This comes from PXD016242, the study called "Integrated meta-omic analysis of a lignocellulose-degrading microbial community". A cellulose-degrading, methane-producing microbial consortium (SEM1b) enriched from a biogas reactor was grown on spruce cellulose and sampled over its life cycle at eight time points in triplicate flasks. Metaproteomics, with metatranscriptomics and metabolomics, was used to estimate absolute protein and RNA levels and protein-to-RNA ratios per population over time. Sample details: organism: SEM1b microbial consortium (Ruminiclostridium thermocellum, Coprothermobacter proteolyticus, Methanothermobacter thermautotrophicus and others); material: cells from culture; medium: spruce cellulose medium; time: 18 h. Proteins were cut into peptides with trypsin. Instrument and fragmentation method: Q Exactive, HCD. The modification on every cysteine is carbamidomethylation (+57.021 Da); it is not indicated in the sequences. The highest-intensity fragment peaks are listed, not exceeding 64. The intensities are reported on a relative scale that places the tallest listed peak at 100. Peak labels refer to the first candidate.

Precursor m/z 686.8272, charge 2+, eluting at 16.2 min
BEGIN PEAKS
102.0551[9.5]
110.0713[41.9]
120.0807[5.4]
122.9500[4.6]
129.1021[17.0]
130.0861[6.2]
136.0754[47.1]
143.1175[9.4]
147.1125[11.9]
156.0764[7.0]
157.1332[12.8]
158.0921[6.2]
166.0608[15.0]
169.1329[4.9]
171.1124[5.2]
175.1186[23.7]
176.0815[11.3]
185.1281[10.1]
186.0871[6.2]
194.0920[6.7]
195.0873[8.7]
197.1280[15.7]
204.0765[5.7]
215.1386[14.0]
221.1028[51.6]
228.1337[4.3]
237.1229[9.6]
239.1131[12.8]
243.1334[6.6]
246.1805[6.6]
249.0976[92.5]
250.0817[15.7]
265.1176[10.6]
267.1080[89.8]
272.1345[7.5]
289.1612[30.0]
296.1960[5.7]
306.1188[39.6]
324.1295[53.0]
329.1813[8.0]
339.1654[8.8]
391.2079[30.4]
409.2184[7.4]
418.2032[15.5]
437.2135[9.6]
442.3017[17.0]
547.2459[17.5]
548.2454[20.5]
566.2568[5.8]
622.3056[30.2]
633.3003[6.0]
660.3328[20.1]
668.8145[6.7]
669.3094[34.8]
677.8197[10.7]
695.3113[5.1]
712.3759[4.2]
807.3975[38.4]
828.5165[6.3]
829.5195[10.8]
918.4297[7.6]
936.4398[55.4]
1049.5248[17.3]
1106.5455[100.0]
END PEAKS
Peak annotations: 175.1186 -> y1, 289.1612 -> y2, 418.2032 -> y3, 547.2459 -> y4, 660.3328 -> y5, 807.3975 -> y6, 936.4398 -> y7, 1049.5248 -> y8, 1106.5455 -> y9, 622.3056 -> y10++, 267.1080 -> b2, 324.1295 -> b3, 437.2135 -> b4, 566.2568 -> b5, 158.0921 -> y1-NH3, 272.1345 -> y2-NH3, 918.4297 -> y7-H2O, 249.0976 -> b2-H2O, 306.1188 -> b3-H2O, 548.2454 -> b5-H2O, 695.3113 -> b6-H2O, 102.0551 -> a1, 239.1131 -> a2, 409.2184 -> a4, 677.8197 -> prec-H2O++, 143.1175 -> int GI-CO, 171.1124 -> int GI, 195.0873 -> int HG, 215.1386 -> int IE-CO, 243.1334 -> int IE, 110.0713 -> imm. H, 120.0807 -> imm. F
Candidates, best first:
1) EHGIEFLEENR: 99%
Mods: none
Calculated monoisotopic mass: 1371.6419 Da
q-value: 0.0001
Protein match: Asparagine--tRNA ligase (asnS, B5Y849)
Measured neutral mass: 1371.640 Da
Stretches of unproven order: none